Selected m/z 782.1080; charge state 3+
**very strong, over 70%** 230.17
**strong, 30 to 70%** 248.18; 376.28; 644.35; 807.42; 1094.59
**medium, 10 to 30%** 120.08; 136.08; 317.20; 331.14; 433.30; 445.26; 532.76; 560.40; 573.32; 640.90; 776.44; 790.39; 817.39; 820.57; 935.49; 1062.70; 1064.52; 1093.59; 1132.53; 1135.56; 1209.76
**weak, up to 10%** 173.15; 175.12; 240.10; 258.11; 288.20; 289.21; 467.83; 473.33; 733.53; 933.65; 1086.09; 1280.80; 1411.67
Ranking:
  [TMT6plex]-SQQAYQEAFEISK[TMT6plex]K[TMT6plex]: high, 99%
Theoretical neutral mass: 2343.3043 Da
Error: -0.9 ppm
Matched intensity: 70%
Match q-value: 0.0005
Cleavage: one end was not made by the enzyme
Ions assigned: 376.28 -> y1; 733.53 -> y2; 820.57 -> y3; 933.65 -> y4; 1062.70 -> y5; 1209.76 -> y6; 1280.80 -> y7; 640.90 -> y7 2+; 317.20 -> b1; 445.26 -> b2; 573.32 -> b3; 644.35 -> b4; 807.42 -> b5; 935.49 -> b6; 1064.52 -> b7; 1135.56 -> b8; 1411.67 -> b10; 790.39 -> b5-NH3; 289.21 -> a1; 776.44 -> prec-NH3 3+; 240.10 -> internal QE-H2O; 258.11 -> internal QE; 120.08 -> F immonium; 136.08 -> Y immonium; 230.17 -> tag ion

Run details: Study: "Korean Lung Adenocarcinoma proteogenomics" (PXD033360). Species sampled: Homo sapiens. Proteins were proteolysed with trypsin. Instrument = Q Exactive; fragmentation = HCD.